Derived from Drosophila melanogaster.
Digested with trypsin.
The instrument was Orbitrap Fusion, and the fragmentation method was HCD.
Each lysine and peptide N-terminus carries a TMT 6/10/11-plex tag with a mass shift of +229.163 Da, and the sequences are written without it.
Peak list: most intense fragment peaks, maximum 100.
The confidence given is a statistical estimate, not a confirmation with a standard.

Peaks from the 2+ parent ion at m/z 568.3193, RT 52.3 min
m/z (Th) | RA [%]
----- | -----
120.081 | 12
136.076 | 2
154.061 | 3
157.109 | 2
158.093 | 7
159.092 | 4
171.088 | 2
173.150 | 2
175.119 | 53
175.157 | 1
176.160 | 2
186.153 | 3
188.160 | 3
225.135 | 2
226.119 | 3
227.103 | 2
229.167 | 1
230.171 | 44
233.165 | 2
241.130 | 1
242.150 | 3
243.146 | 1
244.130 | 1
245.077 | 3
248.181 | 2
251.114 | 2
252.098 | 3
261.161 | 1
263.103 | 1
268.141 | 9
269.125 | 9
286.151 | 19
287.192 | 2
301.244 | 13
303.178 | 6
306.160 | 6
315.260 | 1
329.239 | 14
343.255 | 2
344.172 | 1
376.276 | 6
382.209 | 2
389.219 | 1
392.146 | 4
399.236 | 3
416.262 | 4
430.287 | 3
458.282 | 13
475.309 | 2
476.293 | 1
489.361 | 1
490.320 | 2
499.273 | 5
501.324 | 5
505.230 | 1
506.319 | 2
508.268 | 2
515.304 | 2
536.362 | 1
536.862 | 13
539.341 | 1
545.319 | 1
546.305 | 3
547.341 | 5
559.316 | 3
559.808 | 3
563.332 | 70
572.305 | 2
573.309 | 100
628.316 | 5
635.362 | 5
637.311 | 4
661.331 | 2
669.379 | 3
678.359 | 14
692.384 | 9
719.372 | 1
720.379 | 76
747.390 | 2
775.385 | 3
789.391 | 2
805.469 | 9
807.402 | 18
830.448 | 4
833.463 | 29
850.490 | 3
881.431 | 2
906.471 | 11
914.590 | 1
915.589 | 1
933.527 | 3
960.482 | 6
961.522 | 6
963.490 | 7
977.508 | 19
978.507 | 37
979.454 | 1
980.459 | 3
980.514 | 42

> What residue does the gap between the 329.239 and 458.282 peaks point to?
Between the peaks lies a gap of 129.043, matching glutamate (E), for which the residue mass is 129.043.

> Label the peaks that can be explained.
immonium F = 120.08, y1-H2O = 157.11, y1-NH3 = 158.09, y1 = 175.12, intact tag = 230.17, internal FI-CO = 233.17, internal IQ = 242.15, internal ED = 245.08, internal FI = 261.16, internal DF = 263.10, y2-NH3 = 286.15, a1 = 301.24, y2 = 303.18, b1 = 329.24, internal FIQ = 389.22, internal EDF = 392.15, y3-NH3 = 399.24, y3 = 416.26, a2 = 430.29, b2 = 458.28, internal EDFI = 505.23, a3 = 545.32, y4-NH3 = 546.31, prec-H2O++ = 559.32, prec-NH3++ = 559.81, y4 = 563.33, b3 = 573.31, y5-NH3 = 661.33, y5 = 678.36, a4 = 692.38, b4 = 720.38, y6-H2O = 789.39, a5 = 805.47, y6 = 807.40, b5 = 833.46, a6 = 933.53, b6 = 961.52

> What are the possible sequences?
VEDFIQR
Chance of being right: 0.99

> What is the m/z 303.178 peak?
mz=303.178; ion=y2; description=the last 2 residues (QR), charge 1+

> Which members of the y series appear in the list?
y1, y2, y3, y4, y5 and y6.